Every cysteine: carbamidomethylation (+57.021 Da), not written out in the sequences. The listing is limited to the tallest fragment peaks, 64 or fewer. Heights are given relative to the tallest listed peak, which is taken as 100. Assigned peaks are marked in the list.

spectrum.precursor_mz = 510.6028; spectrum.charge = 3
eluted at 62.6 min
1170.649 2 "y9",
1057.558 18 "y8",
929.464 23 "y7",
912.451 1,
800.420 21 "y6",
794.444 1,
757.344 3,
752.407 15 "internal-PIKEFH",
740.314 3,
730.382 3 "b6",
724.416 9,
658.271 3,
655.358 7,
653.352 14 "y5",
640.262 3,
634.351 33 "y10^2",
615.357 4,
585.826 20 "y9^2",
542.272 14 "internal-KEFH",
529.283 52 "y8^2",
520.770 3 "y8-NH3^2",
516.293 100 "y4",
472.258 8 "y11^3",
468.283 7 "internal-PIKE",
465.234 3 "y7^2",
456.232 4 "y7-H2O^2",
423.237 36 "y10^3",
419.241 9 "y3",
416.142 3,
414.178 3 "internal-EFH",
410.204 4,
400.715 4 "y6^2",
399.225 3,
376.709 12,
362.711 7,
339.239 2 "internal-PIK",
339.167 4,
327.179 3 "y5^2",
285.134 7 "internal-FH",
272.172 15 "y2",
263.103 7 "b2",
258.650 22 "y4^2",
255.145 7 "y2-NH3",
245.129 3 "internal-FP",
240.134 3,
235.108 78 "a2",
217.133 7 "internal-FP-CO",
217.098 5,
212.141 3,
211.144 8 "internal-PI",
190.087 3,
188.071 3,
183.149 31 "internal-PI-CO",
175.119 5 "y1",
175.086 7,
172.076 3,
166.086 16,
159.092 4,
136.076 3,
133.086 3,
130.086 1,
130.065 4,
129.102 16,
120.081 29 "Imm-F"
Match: DFPIKEFHPFPR
ID confidence: confident
Lower-ranked matches: none close
PTMs: none
Calculated mass: 1528.7827 Da
Precursor error: +2.5 ppm
Cleavages seen: 11 of 11
Precursor neutral mass: 1528.787 Da
Specificity: one end was not made by the enzyme

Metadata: Enzyme used for proteolysis: trypsin. Recorded with HCD fragmentation (instrument: Q Exactive).